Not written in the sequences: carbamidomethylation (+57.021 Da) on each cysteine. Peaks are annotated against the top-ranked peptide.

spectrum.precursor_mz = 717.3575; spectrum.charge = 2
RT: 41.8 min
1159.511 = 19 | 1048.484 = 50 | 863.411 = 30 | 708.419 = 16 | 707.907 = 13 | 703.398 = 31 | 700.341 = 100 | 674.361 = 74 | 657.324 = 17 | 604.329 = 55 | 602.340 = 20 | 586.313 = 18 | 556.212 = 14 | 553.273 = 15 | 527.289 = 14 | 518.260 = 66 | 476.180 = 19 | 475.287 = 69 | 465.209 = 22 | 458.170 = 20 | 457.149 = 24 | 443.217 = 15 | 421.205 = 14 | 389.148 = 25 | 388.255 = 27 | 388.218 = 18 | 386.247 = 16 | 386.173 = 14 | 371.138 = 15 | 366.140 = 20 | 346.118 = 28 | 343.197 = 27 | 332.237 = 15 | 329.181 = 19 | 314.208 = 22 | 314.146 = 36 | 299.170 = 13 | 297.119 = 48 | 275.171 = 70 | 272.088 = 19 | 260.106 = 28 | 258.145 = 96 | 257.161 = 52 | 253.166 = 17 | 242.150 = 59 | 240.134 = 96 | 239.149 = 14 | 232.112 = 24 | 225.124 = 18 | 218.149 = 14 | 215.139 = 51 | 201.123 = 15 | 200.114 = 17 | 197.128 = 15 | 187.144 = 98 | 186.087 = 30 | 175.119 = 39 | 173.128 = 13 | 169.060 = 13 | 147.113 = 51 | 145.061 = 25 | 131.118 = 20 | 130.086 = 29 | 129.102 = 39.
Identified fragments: y1 +K 147.113 | y2 +Q 275.171 | y3 +I 388.255 | y4 +S 475.287 | y5 +E 604.329 | y6 +V 703.398 | b1 +[+43.0058]-T 145.061 | b2 +L 258.145 | y1-H2O 129.102 | y1-NH3 130.086 | y2-H2O 257.161 | y6-H2O++ 343.197 | b2-H2O 240.134 | b5-H2O 553.273 | internal-LQG 299.170 | internal-QGQ 314.146 | internal-SIQ 329.181 | internal-GQC 346.118 | internal-CVE-H2O 371.138 | internal-CVE 389.148 | internal-CVES 476.180
Candidate peptides:
- [+43.0058]-TLQGQCVESIQK | 99%
Modifications: carbamylation on the N-terminus
Elemental formula: C58H100N18O22S
Monoisotopic mass: 1432.6980 Da
From protein: Aromatase (CYP19A1, P11511)
Position in protein: 462-473
Protein's organism: Homo sapiens
Neutral mass: 1432.700 Da

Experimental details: In terms of species, the sample is from Homo sapiens. Experimental condition: clinical group: histologically normal; time: fetal; material: placenta; extract: basic reversed-phase peptide fractionation; method: basic reversed-phase fractionation, LTQ Orbitrap Elite; fraction: 24. Cleavage enzyme: trypsin. Tandem mass spectra were obtained by HCD.